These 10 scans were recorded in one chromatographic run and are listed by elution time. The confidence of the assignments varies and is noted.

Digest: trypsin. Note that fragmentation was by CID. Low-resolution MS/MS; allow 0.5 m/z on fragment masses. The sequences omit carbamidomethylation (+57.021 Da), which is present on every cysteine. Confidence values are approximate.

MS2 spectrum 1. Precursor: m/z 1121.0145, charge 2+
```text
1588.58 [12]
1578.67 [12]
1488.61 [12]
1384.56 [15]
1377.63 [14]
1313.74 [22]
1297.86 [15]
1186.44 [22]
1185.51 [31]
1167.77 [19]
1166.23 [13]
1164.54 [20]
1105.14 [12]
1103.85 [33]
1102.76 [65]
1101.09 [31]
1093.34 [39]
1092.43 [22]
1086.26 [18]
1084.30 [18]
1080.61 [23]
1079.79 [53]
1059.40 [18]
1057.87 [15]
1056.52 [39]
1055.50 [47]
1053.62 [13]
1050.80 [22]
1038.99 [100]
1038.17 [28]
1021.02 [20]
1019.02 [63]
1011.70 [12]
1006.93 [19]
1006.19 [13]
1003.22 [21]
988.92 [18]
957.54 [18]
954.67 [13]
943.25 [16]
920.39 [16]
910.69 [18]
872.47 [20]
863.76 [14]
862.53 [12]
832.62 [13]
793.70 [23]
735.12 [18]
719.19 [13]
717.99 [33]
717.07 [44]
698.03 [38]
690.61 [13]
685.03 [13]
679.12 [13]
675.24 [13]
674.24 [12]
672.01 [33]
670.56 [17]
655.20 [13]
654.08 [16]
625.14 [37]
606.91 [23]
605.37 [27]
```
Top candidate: none found
Measured neutral mass: 2240.014 Da

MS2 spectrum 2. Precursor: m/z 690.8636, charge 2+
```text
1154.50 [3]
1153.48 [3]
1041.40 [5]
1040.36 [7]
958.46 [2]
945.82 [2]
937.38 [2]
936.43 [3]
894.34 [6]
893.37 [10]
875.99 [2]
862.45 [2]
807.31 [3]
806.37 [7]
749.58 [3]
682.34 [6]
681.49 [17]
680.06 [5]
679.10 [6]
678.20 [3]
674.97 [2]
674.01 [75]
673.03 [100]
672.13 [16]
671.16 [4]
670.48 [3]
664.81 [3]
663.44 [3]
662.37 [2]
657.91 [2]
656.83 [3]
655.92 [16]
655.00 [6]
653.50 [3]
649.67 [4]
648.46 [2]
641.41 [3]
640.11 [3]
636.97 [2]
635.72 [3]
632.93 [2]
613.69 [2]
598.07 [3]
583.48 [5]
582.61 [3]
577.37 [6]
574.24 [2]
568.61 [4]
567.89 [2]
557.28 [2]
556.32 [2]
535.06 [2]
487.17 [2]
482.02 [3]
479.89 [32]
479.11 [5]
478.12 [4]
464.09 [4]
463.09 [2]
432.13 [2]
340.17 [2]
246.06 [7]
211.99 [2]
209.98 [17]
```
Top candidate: LLLFSGSDDGTVR selected as M+1
Confidence in the match: 0.90
Calculated mass: 1378.7092 Da | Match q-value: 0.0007 | Measured neutral mass: 1379.713 Da (M+1 peak) | Order not shown by the fragments: G6-S7, G10-R13
Assignments:
432.13 → y4
662.37 → y6 +DD
806.37 → y8 +GS
893.37 → y9 +S
1040.36 → y10 +F
1153.48 → y11 +L
340.17 → b3 +LLL
487.17 → b4 +F
574.24 → b5 +S
556.32 → b5-H2O
681.49 → parent-H2O^2
807.31 → y8+i
894.34 → y9+i
1041.40 → y10+i

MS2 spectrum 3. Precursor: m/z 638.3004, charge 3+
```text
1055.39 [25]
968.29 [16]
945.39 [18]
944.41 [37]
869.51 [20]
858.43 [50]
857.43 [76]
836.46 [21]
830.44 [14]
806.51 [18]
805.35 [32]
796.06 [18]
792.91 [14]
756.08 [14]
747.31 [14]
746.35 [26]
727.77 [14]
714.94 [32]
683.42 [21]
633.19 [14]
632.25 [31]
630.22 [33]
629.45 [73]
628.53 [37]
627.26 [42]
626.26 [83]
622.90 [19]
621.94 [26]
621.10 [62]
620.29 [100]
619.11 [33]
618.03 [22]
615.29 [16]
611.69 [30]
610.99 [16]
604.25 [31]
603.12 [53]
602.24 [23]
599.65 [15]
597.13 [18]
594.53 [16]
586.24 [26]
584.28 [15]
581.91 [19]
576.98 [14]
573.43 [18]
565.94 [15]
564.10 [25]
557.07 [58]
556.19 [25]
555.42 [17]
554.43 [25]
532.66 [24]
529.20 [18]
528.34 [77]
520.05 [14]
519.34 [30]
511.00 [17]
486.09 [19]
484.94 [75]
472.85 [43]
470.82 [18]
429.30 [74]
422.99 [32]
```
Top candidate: HTAFFSNYSPQFYFR selected as M+1
Confidence in the match: 0.99
Calculated mass: 1910.8740 Da | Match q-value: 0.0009 | Measured neutral mass: 1911.879 Da (M+1 peak) | Order not shown by the fragments: H1-N7, F12-Y13
Assignments:
632.25 → y4
857.43 → y6 +PQ
429.30 → y6^2
944.41 → y7 +S
472.85 → y7^2
554.43 → y8^2 +Y
805.35 → b7
484.94 → b8^2 +Y
1055.39 → b9 +S
528.34 → b9^2
576.98 → b10^2 +P
796.06 → b13^2 +QFY
869.51 → b14^2 +F
615.29 → y4-NH3
586.24 → b5-H2O
633.19 → y4+i
806.51 → b7+i
858.43 → y6+i
945.39 → y7+i

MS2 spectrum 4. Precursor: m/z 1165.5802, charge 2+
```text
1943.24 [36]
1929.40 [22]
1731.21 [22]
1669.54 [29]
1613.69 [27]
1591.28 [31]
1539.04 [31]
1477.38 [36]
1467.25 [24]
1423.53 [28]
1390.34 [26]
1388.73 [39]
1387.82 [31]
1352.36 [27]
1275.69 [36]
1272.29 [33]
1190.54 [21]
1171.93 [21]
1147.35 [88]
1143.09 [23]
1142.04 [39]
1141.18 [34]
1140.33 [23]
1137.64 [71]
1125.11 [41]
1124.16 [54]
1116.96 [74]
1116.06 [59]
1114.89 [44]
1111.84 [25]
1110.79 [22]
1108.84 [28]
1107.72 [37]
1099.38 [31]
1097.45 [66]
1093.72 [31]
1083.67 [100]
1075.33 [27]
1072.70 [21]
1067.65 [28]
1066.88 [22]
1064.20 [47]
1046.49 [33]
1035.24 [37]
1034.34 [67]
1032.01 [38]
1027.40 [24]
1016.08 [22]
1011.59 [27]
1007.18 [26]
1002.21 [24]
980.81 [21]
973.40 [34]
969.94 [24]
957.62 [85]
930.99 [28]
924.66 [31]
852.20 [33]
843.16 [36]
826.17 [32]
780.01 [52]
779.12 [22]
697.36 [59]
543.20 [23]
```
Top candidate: ELNFVNVYNEKLSSTTCRR
Confidence in the match: 0.20
Competing matches: ETSPQNSVVIIDM[Oxidation]AMPSQPLR selected as M+1 (0.10); ETSPQNSVVIIDMAM[Oxidation]PSQPLR selected as M+1 (0.10)
Measured neutral mass: 2329.146 Da
Assignments, assuming the first:
1613.69 → y13
1093.72 → b9
1075.33 → b9-H2O

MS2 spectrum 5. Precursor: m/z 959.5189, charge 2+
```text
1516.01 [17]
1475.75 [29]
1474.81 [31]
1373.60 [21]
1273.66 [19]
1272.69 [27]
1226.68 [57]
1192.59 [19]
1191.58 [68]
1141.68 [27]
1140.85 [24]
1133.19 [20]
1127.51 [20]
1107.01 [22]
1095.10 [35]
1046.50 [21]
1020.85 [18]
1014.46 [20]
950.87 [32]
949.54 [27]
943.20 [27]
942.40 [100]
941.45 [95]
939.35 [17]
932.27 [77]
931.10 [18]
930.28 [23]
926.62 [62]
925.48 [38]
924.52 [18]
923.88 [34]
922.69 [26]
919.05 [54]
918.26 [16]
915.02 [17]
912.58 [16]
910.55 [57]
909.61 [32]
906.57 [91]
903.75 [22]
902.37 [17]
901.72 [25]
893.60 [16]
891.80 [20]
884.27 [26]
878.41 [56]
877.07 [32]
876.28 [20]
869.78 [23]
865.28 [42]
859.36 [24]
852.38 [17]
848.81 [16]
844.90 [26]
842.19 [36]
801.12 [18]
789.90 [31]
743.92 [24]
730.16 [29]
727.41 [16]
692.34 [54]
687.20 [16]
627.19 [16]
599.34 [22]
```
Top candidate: VETGVIKPGM[Oxidation]VVTFGPTGL
Confidence in the match: 0.65
Measured neutral mass: 1917.023 Da
Assignments:
692.34 → y7
1191.58 → y12
599.34 → b6
727.41 → b7 +K
1127.51 → b11
1226.68 → b12 +V
1474.81 → b14 +TF
950.87 → parent-H2O^2
1192.59 → y12+i
1475.75 → b14+i

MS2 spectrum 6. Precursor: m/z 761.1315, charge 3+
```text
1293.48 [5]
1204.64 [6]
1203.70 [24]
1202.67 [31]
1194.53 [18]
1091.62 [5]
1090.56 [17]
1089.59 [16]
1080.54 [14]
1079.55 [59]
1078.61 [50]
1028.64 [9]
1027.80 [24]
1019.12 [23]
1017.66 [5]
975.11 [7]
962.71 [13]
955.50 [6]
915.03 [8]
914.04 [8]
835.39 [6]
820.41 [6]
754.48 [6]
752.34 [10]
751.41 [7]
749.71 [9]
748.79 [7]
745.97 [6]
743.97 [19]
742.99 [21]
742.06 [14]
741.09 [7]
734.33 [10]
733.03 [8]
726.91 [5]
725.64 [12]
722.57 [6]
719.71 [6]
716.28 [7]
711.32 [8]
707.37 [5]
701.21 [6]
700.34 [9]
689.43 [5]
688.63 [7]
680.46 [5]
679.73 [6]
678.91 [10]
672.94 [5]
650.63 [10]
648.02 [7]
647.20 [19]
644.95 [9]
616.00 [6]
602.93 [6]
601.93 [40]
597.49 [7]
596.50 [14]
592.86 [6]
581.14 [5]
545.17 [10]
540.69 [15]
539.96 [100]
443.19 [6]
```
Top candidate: LLAGVTIAHGGVIPNINAVLLPK selected as M+1
Confidence in the match: 0.90
Calculated mass: 2279.3729 Da | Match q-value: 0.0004 | Measured neutral mass: 2280.373 Da (M+1 peak) | Order not shown by the fragments: A3-V5, T6-V12, N17-L20, L21-K23
Assignments:
754.48 → y7
1078.61 → y10 +PNI
539.96 → y10^2
596.50 → y11^2 +I
914.04 → y18^2
1027.80 → y21^2 +AGV
1089.59 → b12
545.17 → b12^2
1202.67 → b13 +I
601.93 → b13^2
650.63 → b14^2 +P
707.37 → b15^2 +N
962.71 → b20^2
1203.70 → b13+i

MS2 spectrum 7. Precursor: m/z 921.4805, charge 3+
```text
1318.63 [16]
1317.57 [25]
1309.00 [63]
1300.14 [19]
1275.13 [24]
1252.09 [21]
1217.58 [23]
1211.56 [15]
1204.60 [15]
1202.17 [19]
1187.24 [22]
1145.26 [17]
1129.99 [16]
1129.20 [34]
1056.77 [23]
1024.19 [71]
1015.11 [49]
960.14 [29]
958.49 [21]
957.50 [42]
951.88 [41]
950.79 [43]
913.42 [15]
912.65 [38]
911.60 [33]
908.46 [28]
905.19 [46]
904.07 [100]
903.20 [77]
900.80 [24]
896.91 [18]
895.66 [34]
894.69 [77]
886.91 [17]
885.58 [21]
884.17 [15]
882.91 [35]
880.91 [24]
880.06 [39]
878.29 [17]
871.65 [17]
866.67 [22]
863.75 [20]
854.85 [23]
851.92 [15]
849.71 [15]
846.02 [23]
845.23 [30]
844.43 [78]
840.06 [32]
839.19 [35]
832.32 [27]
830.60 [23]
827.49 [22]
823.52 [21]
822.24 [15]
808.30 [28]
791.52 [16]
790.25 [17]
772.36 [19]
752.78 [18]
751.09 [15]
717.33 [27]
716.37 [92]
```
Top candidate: TIKPFVN[Deamidated]GGASGMLATCVIQPIDMIK
Confidence in the match: 0.55
Measured neutral mass: 2761.420 Da
Assignments:
716.37 → y6
844.43 → y7 +Q
957.50 → y8 +I
1056.77 → y9 +V
1317.57 → y11 +TC
960.14 → b19^2
1024.19 → b20^2 +Q
1129.20 → b22^2 +PI
1252.09 → b24^2 +DM
1309.00 → b25^2 +I
717.33 → y6+i
958.49 → y8+i
1318.63 → y11+i

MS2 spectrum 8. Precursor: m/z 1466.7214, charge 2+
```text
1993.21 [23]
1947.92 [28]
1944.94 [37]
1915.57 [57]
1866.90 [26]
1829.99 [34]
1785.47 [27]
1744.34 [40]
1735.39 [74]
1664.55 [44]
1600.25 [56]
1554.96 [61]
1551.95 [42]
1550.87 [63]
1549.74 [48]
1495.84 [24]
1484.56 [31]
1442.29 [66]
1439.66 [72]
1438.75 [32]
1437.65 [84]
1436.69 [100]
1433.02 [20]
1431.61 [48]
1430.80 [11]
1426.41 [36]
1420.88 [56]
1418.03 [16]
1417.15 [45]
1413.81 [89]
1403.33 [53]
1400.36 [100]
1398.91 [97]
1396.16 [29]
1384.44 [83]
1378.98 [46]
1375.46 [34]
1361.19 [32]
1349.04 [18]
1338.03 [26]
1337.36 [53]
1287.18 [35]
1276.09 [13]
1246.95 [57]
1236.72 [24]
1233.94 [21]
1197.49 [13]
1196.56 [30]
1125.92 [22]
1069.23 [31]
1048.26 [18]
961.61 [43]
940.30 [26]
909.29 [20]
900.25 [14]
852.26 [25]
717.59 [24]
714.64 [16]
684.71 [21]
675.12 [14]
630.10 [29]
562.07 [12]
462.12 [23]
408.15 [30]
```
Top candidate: SIITGELPAGWADALPQYTTESPADATR selected as M+1
Confidence in the match: 0.85
Calculated mass: 2930.4298 Da | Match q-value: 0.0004 | Measured neutral mass: 2931.428 Da (M+1 peak) | Order not shown by the fragments: S1-L7, P8-G10, W11-A12, D13-A14, P16-Y18, T19-E21, P23-A24, D25-R28
Assignments:
462.12 → y4
630.10 → y6 +PA
717.59 → y7 +S
1048.26 → y10 +TTE
1436.69 → y13 +PQY
1549.74 → y14 +L
1993.21 → y18
714.64 → b7
1196.56 → b12
1495.84 → b15 +DAL
1866.90 → b18-NH3
1197.49 → b12+i
1437.65 → y13+i

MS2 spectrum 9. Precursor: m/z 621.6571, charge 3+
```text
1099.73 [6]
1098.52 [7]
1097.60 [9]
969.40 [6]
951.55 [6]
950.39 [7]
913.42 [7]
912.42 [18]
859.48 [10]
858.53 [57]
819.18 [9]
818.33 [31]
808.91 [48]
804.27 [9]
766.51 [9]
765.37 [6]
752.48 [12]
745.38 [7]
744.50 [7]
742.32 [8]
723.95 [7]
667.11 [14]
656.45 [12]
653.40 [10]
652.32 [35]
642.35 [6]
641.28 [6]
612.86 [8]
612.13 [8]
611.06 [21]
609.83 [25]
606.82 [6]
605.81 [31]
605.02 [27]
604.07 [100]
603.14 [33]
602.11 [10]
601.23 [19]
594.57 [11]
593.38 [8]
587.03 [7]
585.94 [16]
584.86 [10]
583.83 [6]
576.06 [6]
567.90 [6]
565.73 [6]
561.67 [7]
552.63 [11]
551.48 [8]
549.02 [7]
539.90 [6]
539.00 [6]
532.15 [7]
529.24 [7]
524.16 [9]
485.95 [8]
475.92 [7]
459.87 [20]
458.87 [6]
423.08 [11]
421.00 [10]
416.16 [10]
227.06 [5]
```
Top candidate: N[Deamidated]GVEEVLGLGQLTQFEK selected as M+1
Confidence in the match: 0.55
Measured neutral mass: 1861.949 Da (M+1 peak)
Assignments:
423.08 → y3 +FEK
652.32 → y5 +TQ
765.37 → y6 +L
950.39 → y8 +GQ
475.92 → y8^2
667.11 → y12^2
742.32 → b7
912.42 → b9 +GL
969.40 → b10 +G
1097.60 → b11 +Q
605.81 → b12^2 +L
656.45 → b13^2 +T
858.53 → b16^2 +QFE
601.23 → a6
653.40 → y5+i
913.42 → b9+i
1098.52 → b11+i

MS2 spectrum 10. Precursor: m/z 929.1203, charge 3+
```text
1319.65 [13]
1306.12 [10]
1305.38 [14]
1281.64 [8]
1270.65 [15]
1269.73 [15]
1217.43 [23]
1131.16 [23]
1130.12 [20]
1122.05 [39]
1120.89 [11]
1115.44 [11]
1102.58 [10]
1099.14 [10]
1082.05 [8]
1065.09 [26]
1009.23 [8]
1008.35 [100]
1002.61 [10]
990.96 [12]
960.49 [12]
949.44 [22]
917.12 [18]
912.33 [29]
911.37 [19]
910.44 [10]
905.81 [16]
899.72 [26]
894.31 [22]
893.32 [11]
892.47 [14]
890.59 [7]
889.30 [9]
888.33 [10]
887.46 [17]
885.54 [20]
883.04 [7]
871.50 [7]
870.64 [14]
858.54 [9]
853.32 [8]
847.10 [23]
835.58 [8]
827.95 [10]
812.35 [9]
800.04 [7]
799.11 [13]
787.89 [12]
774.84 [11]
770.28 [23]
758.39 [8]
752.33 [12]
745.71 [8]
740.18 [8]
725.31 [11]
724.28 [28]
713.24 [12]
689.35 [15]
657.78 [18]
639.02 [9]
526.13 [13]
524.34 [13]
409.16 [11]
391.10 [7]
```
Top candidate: WFGGNLASGGAAGASSLFFVYSLDYAR selected as M+1
Confidence in the match: 0.80
Measured neutral mass: 2784.339 Da (M+1 peak)
Assignments:
409.16 → y3 +YAR
524.34 → y4 +D
724.28 → y6 +SL
887.46 → y7 +Y
890.59 → b9
1217.43 → b14
949.44 → b20^2
1131.16 → b23^2 +YSL
1115.44 → y9-H2O
1122.05 → b23-H2O^2
725.31 → y6+i
888.33 → y7+i